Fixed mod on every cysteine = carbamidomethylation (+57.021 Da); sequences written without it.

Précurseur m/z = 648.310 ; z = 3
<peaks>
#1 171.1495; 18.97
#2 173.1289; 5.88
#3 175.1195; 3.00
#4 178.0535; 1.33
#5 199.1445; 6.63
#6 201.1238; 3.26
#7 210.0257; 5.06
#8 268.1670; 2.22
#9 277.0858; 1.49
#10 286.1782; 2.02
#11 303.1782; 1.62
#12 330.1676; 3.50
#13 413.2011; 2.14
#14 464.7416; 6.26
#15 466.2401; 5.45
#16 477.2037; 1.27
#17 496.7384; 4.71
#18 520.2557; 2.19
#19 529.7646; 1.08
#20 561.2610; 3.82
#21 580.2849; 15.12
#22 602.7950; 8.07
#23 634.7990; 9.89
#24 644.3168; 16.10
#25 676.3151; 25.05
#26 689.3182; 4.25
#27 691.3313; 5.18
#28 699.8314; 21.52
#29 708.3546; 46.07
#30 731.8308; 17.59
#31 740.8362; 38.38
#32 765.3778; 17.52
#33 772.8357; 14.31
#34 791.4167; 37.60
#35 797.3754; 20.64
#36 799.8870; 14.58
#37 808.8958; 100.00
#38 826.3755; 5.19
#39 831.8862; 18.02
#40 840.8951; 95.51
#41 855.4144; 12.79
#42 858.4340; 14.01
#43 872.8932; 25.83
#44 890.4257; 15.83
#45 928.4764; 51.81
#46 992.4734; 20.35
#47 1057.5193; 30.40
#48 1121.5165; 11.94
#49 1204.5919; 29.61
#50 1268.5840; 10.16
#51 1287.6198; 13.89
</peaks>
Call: VVSIEM[Oxidation]FEHM[Oxidation]KNYQR (near certain, 99%)
PTMs: oxidation on M6 and oxidation on M10; Chemical formula: C84H131N23O26S2; Monoisotopic mass: 1941.9077 Da; Intensity explained: 55%; From protein: Uncharacterized protein (CHLRE_09g398700v5, A0A2K3DCZ6); Location: 212-226; Precursor neutral mass: 1941.908 Da; Residues the ladder does not order: E5-M6, M10-K11
Matched peaks:
171.1495	a2
175.1195	y1
199.1445	b2
268.1670	b3-H2O
286.1782	b3
303.1782	y2
464.7416	y7-CH4SO++
466.2401	y3
496.7384	y7++
561.2610	y8++
580.2849	y4
602.7950	y9-CH4SO++
634.7990	y9++
740.8362	y11-CH4SO++
772.8357	y11++
791.4167	y6-CH4SO
840.8951	y13-CH4SO++
855.4144	y6
872.8932	y13++
928.4764	y7-CH4SO
992.4734	y7
1057.5193	y8-CH4SO
1121.5165	y8
1204.5919	y9-CH4SO
1268.5840	y9

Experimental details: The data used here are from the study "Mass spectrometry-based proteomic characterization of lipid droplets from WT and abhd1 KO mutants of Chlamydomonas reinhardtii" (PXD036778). The material is from Chlamydomonas reinhardtii. Proteolysis: trypsin. These spectra were measured on Q Exactive HF.